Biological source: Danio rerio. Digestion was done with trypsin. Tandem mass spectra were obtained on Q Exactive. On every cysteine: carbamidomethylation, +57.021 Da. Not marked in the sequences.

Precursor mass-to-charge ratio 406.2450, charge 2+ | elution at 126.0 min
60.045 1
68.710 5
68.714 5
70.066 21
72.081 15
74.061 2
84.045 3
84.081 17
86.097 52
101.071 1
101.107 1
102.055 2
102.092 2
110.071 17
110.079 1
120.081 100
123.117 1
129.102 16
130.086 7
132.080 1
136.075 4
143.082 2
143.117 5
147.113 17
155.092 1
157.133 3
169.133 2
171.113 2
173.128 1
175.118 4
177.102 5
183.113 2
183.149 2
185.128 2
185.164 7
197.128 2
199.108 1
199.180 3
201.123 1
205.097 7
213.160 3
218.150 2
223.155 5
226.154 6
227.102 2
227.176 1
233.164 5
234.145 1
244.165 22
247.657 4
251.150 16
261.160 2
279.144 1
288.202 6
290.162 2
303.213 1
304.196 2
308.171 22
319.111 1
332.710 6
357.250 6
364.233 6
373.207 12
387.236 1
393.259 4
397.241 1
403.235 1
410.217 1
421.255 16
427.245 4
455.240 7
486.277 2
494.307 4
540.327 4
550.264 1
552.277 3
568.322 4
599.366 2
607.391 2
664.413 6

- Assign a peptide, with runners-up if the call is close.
    FGLHLPK (prob. 99%)

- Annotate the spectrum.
  70.066	immonium P
84.081	immonium K-NH3
86.097	immonium L/I
101.107	immonium K
110.071	immonium H
120.081	immonium F
129.102	y1-H2O
130.086	y1-NH3
143.117	internal GL-CO
147.113	y1
171.113	internal GL
177.102	a2
205.097	b2
223.155	internal LH-CO
226.154	y2-H2O
244.165	y2
247.657	y4++
251.150	internal LH
304.196	y5++
308.171	internal GLH
332.710	y6++
357.250	y3
364.233	internal LHL
397.241	precursor-H2O++
421.255	internal GLHL
427.245	a4
455.240	b4
494.307	y4
540.327	a5
568.322	b5
607.391	y5
664.413	y6

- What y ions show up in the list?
  y1, y2, y3, y4, y5 and y6.

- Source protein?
  Calcium-binding mitochondrial carrier protein Aralar1 (slc25a12, Q6PFM3), residues 655 to 661.

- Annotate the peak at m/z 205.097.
  m/z: 205.097 | Ion: b2 | Description: the first 2 residues (FG), charge 1+

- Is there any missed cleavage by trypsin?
  No site was missed.